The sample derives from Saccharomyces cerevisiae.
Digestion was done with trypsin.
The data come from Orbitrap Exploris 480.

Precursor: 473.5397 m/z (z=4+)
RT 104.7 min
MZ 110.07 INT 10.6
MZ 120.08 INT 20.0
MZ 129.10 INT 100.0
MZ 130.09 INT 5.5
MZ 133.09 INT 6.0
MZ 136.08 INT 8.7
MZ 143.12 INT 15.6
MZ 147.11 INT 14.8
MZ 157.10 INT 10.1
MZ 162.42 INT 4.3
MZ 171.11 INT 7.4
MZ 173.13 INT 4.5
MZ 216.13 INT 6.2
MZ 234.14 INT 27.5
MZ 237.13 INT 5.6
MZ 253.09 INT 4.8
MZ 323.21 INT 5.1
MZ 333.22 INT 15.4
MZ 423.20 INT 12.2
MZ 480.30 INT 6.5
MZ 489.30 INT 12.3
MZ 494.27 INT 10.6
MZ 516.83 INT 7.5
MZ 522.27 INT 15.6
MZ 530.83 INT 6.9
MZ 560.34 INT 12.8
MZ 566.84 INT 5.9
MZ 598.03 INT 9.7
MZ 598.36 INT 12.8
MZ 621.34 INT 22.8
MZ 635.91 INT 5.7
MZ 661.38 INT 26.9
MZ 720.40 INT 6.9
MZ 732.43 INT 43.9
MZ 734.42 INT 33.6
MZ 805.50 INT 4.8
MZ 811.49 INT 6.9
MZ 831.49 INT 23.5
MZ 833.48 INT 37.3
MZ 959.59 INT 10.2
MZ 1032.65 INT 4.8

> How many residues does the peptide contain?
19 residues long.

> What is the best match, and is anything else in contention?
VGLDHVVLVKVATAGVVSK
How sure: 0.99

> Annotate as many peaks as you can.
  129.10 a2
  732.43 y8
  833.48 b8
  234.14 y2
  661.38 y7
  831.49 y9
  621.34 b6
  522.27 b5
  143.12 internal-GL-CO
  333.22 y3
  147.11 y1
  598.36 y18³⁺ 13C
  560.34 y6
  489.30 y5
  423.20 internal-GLDH
  494.27 a5
  110.07 imm H
  959.59 y10
  157.10 b2
  598.03 y18³⁺
  171.11 internal-GL
  530.83 b10²⁺
  811.49 y16²⁺
  720.40 b7
  480.30 y10²⁺
  216.13 y2-H2O
  635.91 y13²⁺
  130.09 y1-NH3
  253.09 internal-DH

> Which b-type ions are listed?
b2, b5, b6, b7, b8 and b10.

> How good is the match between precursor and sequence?
Against the calculated m/z of 473.5398, the error is -0.3 ppm.

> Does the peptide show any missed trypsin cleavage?
After K10; 1 in total.